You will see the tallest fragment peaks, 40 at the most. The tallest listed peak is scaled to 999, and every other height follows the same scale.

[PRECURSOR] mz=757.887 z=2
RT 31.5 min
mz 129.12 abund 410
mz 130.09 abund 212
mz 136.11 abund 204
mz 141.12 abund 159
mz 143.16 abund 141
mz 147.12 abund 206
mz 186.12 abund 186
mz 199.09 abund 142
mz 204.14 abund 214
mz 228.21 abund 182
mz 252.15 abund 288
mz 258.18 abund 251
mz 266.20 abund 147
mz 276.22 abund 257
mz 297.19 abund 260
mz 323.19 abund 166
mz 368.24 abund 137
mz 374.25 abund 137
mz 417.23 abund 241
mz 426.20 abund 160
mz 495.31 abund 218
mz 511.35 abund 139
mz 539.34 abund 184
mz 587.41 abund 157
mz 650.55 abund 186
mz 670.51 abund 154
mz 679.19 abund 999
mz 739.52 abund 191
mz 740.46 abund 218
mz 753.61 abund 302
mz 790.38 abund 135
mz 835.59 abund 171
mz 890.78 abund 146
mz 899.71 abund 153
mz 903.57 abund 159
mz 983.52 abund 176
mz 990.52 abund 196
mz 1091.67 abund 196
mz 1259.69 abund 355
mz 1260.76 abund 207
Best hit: TGPPATSLE[+57.0215]TADAVK
Estimated probability: 0.30
Lower-ranked matches: TGPPATSLETAD[+57.0215]AVK, probability 0.25; other, probability 0.45
Precursor neutral mass: 1513.759 Da
Labelled peaks for the first candidate: 679.19 = y13²⁺, 129.12 = y1-H2O, 1259.69 = y12, 1260.76 = y12 M+1, 147.12 = y1, 990.52 = y9, 1091.67 = y10, 228.21 = a3 or y2-H2O, 903.57 = y8, 141.12 = b2-H2O, 587.41 = y6-NH3, 790.38 = y7

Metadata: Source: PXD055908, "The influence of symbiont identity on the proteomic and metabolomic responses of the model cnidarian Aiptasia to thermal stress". Organism(s): Exaiptasia diaphana. Experimental condition: material: host tissue fraction (symbionts removed). Cleaved with trypsin. Fragmentation by HCD; spectra measured on Orbitrap Fusion Lumos. Low-resolution MS/MS; allow 0.5 m/z on fragment masses.